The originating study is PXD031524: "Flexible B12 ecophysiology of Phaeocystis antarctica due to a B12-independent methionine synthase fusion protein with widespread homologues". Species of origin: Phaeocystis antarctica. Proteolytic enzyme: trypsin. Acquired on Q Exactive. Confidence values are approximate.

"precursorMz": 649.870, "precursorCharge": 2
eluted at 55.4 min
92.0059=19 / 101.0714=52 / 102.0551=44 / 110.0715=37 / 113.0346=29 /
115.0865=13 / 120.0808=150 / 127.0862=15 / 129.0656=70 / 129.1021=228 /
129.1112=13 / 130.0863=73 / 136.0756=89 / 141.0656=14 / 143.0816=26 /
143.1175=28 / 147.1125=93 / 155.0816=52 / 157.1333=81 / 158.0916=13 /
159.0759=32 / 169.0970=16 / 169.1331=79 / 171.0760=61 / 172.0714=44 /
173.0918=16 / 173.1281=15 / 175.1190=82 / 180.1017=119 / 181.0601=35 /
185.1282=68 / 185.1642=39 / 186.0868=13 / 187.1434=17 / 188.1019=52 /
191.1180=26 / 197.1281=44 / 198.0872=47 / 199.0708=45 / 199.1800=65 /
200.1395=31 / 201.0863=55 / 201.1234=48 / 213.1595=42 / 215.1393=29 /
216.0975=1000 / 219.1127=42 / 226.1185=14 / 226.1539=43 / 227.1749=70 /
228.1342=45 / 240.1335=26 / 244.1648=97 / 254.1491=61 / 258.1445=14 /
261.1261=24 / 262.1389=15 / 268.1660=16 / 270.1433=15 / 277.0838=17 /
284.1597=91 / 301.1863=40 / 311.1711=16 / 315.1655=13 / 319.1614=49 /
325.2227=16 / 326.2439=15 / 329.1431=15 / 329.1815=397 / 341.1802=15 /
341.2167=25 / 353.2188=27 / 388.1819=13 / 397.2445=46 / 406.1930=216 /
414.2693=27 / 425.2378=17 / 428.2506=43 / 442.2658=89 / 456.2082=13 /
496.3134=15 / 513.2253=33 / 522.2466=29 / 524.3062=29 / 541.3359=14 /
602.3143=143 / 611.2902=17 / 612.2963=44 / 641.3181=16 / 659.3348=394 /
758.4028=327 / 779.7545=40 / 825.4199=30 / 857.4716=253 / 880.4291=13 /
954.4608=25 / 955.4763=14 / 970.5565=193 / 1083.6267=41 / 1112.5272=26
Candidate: TNILVVGPVSGDK, very strong
Modified residues: none | Calculated mass: 1297.7242 Da | Bonds covered: 10 of 12 | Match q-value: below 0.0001 | Protein: Cytochrome f (petA, G9FI52)
Annotation:
127.0862,int. GP-CO
129.1021,y1-H2O
130.0863,y1-NH3
147.1125,y1
155.0816,int. GP
169.1331,int. PV-CO
185.1642,int. LV-CO
188.1019,a2
197.1281,int. PV
198.0872,b2-H2O
199.0708,b2-NH3
199.1800,int. IL-CO
200.1395,int. NI-CO
213.1595,int. LV
216.0975,b2
227.1749,int. IL
228.1342,int. NI
254.1491,int. VGP
262.1389,y2
284.1597,int. PVS
301.1863,a3
311.1711,b3-H2O
319.1614,y3
326.2439,int. ILV
329.1815,b3
341.1802,int. GPVS
341.2167,int. NIL
353.2188,int. VVGP
388.1819,y4-H2O
406.1930,y4
414.2693,a4
425.2378,b4-NH3
442.2658,b4
456.2082,int. PVSGD
524.3062,b5-NH3
541.3359,b5
602.3143,y6
641.3181,y7-H2O
659.3348,y7
758.4028,y8
857.4716,y9
970.5565,y10